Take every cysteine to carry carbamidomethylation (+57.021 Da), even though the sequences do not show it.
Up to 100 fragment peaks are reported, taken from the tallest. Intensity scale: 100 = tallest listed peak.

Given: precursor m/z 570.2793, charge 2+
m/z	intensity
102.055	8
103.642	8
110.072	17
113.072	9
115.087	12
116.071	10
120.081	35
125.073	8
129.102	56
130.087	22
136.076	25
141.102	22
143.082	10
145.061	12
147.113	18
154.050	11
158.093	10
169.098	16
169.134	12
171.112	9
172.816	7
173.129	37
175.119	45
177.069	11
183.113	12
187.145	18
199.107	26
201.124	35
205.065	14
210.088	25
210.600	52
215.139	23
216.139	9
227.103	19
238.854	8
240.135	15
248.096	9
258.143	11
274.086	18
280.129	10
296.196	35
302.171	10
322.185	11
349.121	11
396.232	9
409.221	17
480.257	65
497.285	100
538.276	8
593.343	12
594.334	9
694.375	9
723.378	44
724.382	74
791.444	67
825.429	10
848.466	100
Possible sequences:
1) GSM(ox)GPTIASFR [0.99]
PTMs: oxidation on M3
Chemical formula: C48H78N14O16S
Explained intensity: 30%
Backbone bonds with an ion: 8 of 10
Taxon: Cupriavidus necator
Order taken from the database: G1-S2, P5-T6
Peak assignments: F immonium (120.081) | b2 (145.061) | y1-NH3 (158.093) | y1 (175.119) | b3-H2O (274.086) | y2 (322.185) | b4 (349.121) | y3 (409.221) | y4 (480.257) | y5 (593.343) | y7 (791.444) | y8 (848.466)

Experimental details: Sample species: Cupriavidus necator H16. Proteolysis: trypsin. The peptides were measured on Q Exactive HF. These are deconvoluted peaks, so an ion of higher charge, the precursor included, can appear at its 1+ m/z.